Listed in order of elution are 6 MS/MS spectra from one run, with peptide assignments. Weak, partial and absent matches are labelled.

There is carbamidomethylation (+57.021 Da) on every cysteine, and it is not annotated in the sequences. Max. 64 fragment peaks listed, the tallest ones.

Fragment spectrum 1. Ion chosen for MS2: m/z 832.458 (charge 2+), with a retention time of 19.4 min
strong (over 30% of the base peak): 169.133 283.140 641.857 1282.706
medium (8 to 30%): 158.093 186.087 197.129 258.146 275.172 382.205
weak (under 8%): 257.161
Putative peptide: NAPVPNNQKAELLQK
Posterior probability: 90%
Could also be: none
Modifications: none
Precursor neutral mass: 1662.901 Da
Peptide ends: one end was not made by the enzyme
Peak labels: 158.093 a2 | 169.133 int PV-CO | 186.087 b2 | 197.129 int PV | 257.161 y2-H2O | 258.146 y2-NH3 | 275.172 y2 | 283.140 b3 | 382.205 b4 | 641.857 y11^2+ | 1282.706 y11

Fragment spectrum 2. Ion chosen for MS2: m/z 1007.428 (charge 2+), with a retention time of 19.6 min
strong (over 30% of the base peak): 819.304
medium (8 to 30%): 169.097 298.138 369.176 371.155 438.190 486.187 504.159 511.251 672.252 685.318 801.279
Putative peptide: APEAASSAPAAEAAPASDDGEE
Posterior probability: 60%
Could also be: none
Precursor neutral mass: 2012.841 Da
Peak labels: 169.097 b2 | 298.138 b3 | 369.176 b4 | 371.155 int PASD | 486.187 int PASDD | 511.251 int PAAEAA | 685.318 b8 | 801.279 y8-H2O | 819.304 y8

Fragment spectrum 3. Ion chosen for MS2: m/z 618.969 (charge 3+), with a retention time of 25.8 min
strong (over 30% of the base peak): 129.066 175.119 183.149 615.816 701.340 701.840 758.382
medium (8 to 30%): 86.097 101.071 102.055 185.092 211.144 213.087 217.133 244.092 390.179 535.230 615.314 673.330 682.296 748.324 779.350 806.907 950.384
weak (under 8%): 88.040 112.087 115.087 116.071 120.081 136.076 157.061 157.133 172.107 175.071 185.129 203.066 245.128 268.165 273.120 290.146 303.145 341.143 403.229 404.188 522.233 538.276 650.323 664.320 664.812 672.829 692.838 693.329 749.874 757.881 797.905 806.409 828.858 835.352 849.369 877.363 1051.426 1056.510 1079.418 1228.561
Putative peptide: GADPIGN(deam)GQLNREELDR
Posterior probability: 95%
Could also be: none
Modifications: deamidation on N7
Precursor neutral mass: 1853.885 Da
Peak labels: 86.097 imm. L/I | 88.040 imm. D | 101.071 a2 | 102.055 imm. E | 112.087 imm. R-NH3 | 129.066 b2 | 175.119 y1 | 244.092 b3 | 268.165 int PIG | 273.120 y2-NH3 | 290.146 y2 | 341.143 b4 | 403.229 y3 | 615.314 y10^2+ | 664.320 y11-NH3^2+ | 672.829 y11^2+ | 701.340 y12^2+ | 757.881 y13^2+ | 806.409 y14^2+

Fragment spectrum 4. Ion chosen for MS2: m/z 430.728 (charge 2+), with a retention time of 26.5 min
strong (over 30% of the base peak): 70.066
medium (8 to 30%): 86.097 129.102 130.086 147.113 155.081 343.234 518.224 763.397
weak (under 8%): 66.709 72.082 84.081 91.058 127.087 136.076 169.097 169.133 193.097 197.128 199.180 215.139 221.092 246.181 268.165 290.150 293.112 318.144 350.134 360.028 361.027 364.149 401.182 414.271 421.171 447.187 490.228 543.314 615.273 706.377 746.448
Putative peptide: PGYEAPVK
Posterior probability: 99%
Could also be: none
Modifications: none
Precursor neutral mass: 859.441 Da
Peptide ends: one end was not made by the enzyme
Peak labels: 70.066 imm. P | 72.082 imm. V | 84.081 imm. K-NH3 | 127.087 a2 | 129.102 y1-H2O | 130.086 y1-NH3 | 136.076 imm. Y | 147.113 y1 | 155.081 b2 | 169.097 int AP | 169.133 int PV-CO | 193.097 int GY-CO | 197.128 int PV | 221.092 int GY | 246.181 y2 | 268.165 int APV | 290.150 a3 | 293.112 int YE | 318.144 b3 | 343.234 y3 | 350.134 int GYE | 364.149 int YEA | 414.271 y4 | 421.171 int GYEA | 447.187 b4 | 490.228 a5 | 518.224 b5 | 543.314 y5 | 615.273 b6 | 706.377 y6 | 763.397 y7

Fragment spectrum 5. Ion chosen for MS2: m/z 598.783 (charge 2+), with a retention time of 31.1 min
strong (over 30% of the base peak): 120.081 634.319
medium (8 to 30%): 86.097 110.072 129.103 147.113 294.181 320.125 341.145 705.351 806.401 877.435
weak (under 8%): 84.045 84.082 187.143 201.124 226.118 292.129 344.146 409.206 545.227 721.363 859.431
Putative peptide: DGFATAPQDFK
Posterior probability: 99%
Could also be: none
Modifications: none
Precursor neutral mass: 1195.551 Da
Peptide ends: one end was not made by the enzyme
Peak labels: 84.045 imm. Q-NH3 | 84.082 imm. K-NH3 | 120.081 imm. F | 129.103 y1-H2O | 147.113 y1 | 226.118 int PQ | 292.129 a3 | 294.181 y2 | 320.125 b3 | 341.145 int PQD | 409.206 y3 | 545.227 b6-H2O | 634.319 y5 | 705.351 y6 | 806.401 y7 | 859.431 y8-H2O | 877.435 y8

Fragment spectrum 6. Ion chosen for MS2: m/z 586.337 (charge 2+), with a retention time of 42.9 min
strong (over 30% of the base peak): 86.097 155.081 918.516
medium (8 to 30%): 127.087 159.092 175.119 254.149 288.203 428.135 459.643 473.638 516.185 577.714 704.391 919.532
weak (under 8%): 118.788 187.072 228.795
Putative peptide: GPVTLSTLVER
Posterior probability: 75%
Could also be: none
Precursor neutral mass: 1170.659 Da
Peak labels: 86.097 imm. L/I | 127.087 a2 | 155.081 b2 | 175.119 y1 | 254.149 b3 | 704.391 y6 | 918.516 y8

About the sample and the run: Derived from Caulobacter vibrioides. Sample conditions: strain: NA1000 derivative; material: cells; extract: anti-FLAG co-immunoprecipitation after formaldehyde crosslinking. Proteins were subjected to digestion with trypsin. Instrument used: Q Exactive Plus. Fragmentation used: HCD.